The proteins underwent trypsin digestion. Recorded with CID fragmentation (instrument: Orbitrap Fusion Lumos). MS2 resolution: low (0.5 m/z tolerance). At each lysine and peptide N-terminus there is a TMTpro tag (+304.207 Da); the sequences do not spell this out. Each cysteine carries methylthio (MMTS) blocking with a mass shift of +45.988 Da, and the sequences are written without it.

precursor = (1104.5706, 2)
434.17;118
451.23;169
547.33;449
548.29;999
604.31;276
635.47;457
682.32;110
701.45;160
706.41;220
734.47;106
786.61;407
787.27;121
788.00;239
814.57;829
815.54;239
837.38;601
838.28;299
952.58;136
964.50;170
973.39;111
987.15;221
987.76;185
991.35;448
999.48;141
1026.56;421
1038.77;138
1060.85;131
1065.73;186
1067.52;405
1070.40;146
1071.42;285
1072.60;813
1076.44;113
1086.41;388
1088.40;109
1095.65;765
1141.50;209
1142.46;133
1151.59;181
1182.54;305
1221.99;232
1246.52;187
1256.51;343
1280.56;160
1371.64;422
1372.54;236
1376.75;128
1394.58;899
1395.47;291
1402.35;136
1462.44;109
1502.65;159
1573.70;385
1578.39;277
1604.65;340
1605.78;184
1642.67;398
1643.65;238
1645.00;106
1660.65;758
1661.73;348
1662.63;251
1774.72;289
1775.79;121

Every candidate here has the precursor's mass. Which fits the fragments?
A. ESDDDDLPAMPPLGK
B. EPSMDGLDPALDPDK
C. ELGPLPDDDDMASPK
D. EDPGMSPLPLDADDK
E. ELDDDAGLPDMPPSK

Best fit: C
Counting the matched b and y ions gives 5 for A, 5 for B, 23 for C, 4 for D and 7 for E.

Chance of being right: 0.99
Fragment matches: 434.17 [b1] | 451.23 [y1] | 547.33 [b2] | 548.29 [y2] | 604.31 [b3] | 635.47 [y3] | 701.45 [b4] | 706.41 [y4] | 814.57 [b5] | 815.54 [b5 isotope] | 837.38 [y5] | 838.28 [y5 isotope] | 952.58 [y6] | 1026.56 [b7] | 1067.52 [y7] | 1095.65 [prec-H2O(2+)] | 1141.50 [b8] | 1142.46 [b8 isotope] | 1182.54 [y8] | 1256.51 [b9] | 1280.56 [y9-NH3] | 1371.64 [b10] | 1372.54 [b10 isotope] | 1394.58 [y10] | 1395.47 [y10 isotope] | 1502.65 [b11] | 1573.70 [b12] | 1604.65 [y12] | 1605.78 [y12 isotope] | 1642.67 [b13-H2O] | 1643.65 [b13-H2O isotope] | 1660.65 [b13] | 1661.73 [y13] | 1662.63 [y13 isotope] | 1774.72 [y14] | 1775.79 [y14 isotope]